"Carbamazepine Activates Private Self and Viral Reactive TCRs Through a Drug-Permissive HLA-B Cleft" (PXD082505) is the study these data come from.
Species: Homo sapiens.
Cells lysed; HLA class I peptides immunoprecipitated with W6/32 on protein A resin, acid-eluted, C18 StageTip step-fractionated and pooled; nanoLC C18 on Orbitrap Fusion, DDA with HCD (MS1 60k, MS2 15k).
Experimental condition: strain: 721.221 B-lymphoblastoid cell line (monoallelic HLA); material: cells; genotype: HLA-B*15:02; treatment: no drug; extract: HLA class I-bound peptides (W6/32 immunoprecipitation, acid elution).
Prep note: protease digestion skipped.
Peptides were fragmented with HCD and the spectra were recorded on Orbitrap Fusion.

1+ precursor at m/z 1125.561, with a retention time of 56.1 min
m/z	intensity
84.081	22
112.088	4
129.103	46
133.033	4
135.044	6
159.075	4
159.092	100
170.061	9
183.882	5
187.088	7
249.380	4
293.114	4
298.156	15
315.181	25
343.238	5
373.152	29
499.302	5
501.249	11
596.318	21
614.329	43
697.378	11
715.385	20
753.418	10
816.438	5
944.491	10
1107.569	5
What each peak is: 84.08: K-NH3 immonium, 159.08: a2, 159.09: W immonium, 315.18: int(WK), 343.24: int(KLT), 373.15: b3, 499.30: int(AWKL), 501.25: b4, 596.32: b5-H2O, 614.33: b5, 697.38: b6-H2O, 715.39: b6, 753.42: y6, 816.44: b7, 944.49: b8, 1107.57: parent-H2O
Peptide: DAWKLTTQY
ID confidence: 99%
Other contenders: none
Mods: none; Matched intensity: 76%; Bond coverage: 6 of 8; Source protein: Anoctamin-5 (ANO5, Q75V66); Residues: 708-716; Taxon: Homo sapiens; Neutral mass: 1124.554 Da